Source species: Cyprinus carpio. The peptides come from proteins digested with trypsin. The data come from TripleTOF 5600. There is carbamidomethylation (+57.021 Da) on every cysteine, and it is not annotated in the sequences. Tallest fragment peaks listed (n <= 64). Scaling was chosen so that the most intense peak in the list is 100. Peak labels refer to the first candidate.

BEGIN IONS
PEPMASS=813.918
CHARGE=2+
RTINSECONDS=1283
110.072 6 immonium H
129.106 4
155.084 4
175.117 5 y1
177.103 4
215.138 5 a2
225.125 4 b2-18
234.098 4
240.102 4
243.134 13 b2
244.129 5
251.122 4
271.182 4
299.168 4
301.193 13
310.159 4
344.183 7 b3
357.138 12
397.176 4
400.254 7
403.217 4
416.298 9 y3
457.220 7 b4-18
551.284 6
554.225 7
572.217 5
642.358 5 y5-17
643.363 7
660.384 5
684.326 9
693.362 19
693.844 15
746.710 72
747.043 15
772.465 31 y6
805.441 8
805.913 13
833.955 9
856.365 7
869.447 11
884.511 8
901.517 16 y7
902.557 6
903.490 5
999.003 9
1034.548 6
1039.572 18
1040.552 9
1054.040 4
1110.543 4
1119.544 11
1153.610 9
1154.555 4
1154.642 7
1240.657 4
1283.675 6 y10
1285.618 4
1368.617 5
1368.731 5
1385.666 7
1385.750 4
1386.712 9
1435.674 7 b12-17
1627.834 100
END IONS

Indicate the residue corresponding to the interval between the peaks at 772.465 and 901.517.
The spacing comes out at 129.052. That corresponds to glutamate (E), residue mass 129.043.

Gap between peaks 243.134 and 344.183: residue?
The difference is 101.049, which corresponds to threonine (T), residue mass 101.048.

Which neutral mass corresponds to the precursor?
1625.821 Da, where the mass equals 2 times (m/z − 1.00728).

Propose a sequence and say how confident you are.
1. LETMNHELNEKLR, 99%

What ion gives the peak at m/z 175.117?
The signal at m/z 175.117 is annotated y1: the last residue (R), charge 1+.